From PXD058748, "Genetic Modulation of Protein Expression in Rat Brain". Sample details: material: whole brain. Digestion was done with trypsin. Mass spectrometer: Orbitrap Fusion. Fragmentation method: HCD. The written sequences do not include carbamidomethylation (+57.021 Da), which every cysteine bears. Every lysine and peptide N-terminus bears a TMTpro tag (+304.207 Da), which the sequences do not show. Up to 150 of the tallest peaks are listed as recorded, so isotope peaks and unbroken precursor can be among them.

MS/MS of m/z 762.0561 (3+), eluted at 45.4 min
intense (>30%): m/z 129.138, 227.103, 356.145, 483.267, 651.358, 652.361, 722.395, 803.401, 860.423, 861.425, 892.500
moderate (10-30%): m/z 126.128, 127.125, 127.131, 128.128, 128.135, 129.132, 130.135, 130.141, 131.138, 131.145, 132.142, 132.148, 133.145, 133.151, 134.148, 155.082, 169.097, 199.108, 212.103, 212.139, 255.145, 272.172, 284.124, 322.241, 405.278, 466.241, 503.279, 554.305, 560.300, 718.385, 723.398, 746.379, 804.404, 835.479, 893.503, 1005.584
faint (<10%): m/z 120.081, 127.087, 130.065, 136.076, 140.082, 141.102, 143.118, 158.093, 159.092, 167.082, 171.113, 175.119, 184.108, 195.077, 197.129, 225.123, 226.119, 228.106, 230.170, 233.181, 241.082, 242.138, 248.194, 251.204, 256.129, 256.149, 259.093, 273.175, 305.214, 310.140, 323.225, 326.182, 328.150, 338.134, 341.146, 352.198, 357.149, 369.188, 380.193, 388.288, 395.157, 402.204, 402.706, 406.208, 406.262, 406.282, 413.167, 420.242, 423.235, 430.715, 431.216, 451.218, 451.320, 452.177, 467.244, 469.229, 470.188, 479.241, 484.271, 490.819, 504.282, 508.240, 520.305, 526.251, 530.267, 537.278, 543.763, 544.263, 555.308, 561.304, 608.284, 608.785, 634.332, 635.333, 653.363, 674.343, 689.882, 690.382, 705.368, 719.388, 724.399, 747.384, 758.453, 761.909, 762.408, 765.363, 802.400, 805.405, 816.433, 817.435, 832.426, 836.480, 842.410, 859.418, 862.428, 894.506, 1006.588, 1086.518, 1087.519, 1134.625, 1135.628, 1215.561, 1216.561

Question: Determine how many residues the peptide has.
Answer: It contains 19 residues.

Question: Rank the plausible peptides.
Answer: M[+15.9949]DGWGGPEELGLAPAPNPR
Reliability: 90%

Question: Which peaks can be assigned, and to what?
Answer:
y1: 175.119
y2: 272.172
y4: 483.267
y4²⁺: 242.138
y5: 554.305
y6: 651.358
y6²⁺: 326.182
y7: 722.395
y8: 835.479
y9: 892.500
y10: 1005.584
y11: 1134.625
y1-NH3: 158.093
y2-NH3: 255.145
y3-NH3: 369.188
y4-NH3: 466.241
y5-NH3: 537.278
y6-NH3: 634.332
y7-NH3: 705.368
b2-CH4SO: 503.279
b3-CH4SO: 560.300
b4-CH4SO: 746.379
b5-CH4SO: 803.401
b6-CH4SO: 860.423
b8-CH4SO: 1086.518
b9-CH4SO: 1215.561
internal-GGP: 212.103
internal-GPE: 284.124
internal-PEE-H2O: 338.134
internal-GGPE: 341.146
internal-PEE: 356.145
internal-PAPN: 380.193
internal-GPEE: 413.167
internal-PEEL: 469.229
internal-PEELG: 526.251
W immonium: 159.092
cleaved tag: 305.214
reporter: 126.128
reporter: 127.125
reporter: 127.131
reporter: 128.128
reporter: 128.135
reporter: 129.132
reporter: 129.138
reporter: 130.135
reporter: 130.141
reporter: 131.138
reporter: 131.145
reporter: 132.142
reporter: 132.148
reporter: 133.145
reporter: 133.151
reporter: 134.148
y2-NH3+i: 256.149
y2+i: 273.175
internal-PEE+i: 357.149
y4-NH3+i: 467.244
y4+i: 484.271
b2-CH4SO+i: 504.282
y5+i: 555.308
b3-CH4SO+i: 561.304
y6-NH3+i: 635.333
y6+i: 652.361
y6+2i: 653.363
y7+i: 723.398
y7+2i: 724.399
b4-CH4SO+i: 747.384
b5-CH4SO+i: 804.404
b5-CH4SO+2i: 805.405
y8+i: 836.480
b6-CH4SO+i: 861.425
b6-CH4SO+2i: 862.428
y9+i: 893.503
y9+2i: 894.506
y10+i: 1006.588
b8-CH4SO+i: 1087.519
y11+i: 1135.628
b9-CH4SO+i: 1216.561

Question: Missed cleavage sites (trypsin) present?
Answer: None present.

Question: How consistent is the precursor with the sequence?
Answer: Using the theoretical m/z of 762.0499, one obtains an error of +8.1 ppm.

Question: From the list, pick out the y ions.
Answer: y1, y2, y4, y5, y6, y7, y8, y9, y10 and y11.